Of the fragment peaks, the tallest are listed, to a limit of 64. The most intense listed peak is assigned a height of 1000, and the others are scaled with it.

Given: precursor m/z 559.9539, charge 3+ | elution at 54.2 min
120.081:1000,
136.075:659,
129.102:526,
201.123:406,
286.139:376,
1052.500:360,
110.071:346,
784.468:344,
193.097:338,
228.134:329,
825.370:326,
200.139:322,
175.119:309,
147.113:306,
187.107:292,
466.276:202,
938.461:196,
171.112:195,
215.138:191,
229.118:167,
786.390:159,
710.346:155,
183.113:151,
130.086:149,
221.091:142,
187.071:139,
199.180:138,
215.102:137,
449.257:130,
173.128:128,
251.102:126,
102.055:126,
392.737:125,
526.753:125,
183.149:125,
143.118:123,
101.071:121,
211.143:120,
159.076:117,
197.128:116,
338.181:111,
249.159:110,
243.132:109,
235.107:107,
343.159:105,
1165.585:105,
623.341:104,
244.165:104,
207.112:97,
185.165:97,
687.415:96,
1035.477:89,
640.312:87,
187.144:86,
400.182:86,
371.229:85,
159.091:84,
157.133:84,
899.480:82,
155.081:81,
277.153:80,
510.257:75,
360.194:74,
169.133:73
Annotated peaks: y(1) 175.119; y(2) 338.181; y(3) 466.276; y(5) 710.346; y(6) 825.370; y(7) 938.461; y(8) 1052.500; y(8)^2 526.753; y(9) 1165.585; y(10)^2 640.312; b(2) 171.112; b(3) 286.139; y(8)-NH3 1035.477; a(2) 143.118; internal DIN 343.159; internal GDIN 400.182; Imm-E 102.055; Imm-Y 136.075
Peptide call: LGDINLNLDEDKYR
Confidence in the match: 99%
Modified residues: none
Elemental formula: C72H116N20O26
Monoisotopic mass: 1676.8370 Da
Precursor error: +1.7 ppm
Source protein: Condensin complex subunit 1 (Cap-D2, Q9VAJ1)
Protein positions: 1194-1207
Organism: Drosophila melanogaster
Observed mass: 1676.840 Da

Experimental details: Organism of origin: Drosophila melanogaster. Digestion of the proteins employed trypsin. Acquisition details: instrument Q Exactive, fragmentation HCD.